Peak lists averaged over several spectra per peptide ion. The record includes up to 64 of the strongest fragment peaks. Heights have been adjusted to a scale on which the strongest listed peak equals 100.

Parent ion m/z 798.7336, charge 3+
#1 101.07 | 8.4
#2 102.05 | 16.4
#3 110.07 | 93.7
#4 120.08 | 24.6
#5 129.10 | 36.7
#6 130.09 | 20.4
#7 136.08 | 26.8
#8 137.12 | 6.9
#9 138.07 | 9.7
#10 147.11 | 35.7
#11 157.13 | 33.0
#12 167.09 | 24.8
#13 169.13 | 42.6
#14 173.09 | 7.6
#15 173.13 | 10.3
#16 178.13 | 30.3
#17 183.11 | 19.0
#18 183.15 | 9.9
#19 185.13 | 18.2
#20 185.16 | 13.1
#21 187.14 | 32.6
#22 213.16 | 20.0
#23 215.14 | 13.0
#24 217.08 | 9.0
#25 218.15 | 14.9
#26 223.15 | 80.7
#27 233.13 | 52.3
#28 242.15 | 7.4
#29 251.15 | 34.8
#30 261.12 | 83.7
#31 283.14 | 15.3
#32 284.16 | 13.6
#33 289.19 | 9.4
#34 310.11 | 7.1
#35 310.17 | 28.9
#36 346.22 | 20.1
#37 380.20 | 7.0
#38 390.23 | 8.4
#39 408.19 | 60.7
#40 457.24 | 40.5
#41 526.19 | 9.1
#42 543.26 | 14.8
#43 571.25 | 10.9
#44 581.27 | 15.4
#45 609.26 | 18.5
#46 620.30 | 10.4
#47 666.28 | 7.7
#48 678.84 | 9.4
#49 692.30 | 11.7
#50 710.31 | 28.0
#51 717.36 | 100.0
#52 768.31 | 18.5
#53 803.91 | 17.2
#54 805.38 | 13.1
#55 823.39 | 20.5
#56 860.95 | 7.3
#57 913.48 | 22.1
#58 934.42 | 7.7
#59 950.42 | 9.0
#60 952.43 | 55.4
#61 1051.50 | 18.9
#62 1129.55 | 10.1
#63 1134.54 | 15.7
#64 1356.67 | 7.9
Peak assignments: 147.11 -> y1, 310.17 -> y2, 457.24 -> y3, 620.30 -> y4, 717.36 -> y5, 913.48 -> y7, 1129.55 -> y9, 185.13 -> b2, 609.26 -> b5, 710.31 -> b6, 823.39 -> b7, 952.43 -> b8, 1051.50 -> b9, 129.10 -> y1-H2O, 130.09 -> y1-NH3, 692.30 -> b6-H2O, 805.38 -> b7-H2O, 934.42 -> b8-H2O, 1134.54 -> b10-H2O, 157.13 -> a2, 581.27 -> a5, 187.14 -> internal TL-CO, 215.14 -> internal TL, 217.08 -> internal SE, 233.13 -> internal PY-CO, 261.12 -> internal PY, 310.11 -> internal DH[Carbamidomethyl], 408.19 -> internal PYF, 526.19 -> internal DDH[Carbamidomethyl]T, 571.25 -> internal PYFY, 102.05 -> immonium E, 110.07 -> immonium H, 120.08 -> immonium F, 136.08 -> immonium Y
Best match: AIDDH[Carbamidomethyl]TLEVTLSEPVPYFYK (confidence 55%) / AID[Carbamidomethyl]DHTLEVTLSEPVPYFYK (confidence 15%) / AIDD[Carbamidomethyl]HTLEVTLSEPVPYFYK (confidence 15%) / [Carbamidomethyl]-AIDDHTLEVTLSEPVPYFYK (confidence 10%)
The fragments leave the site open.

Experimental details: The sample was sourced from Escherichia coli. Ion dissociation was performed by HCD.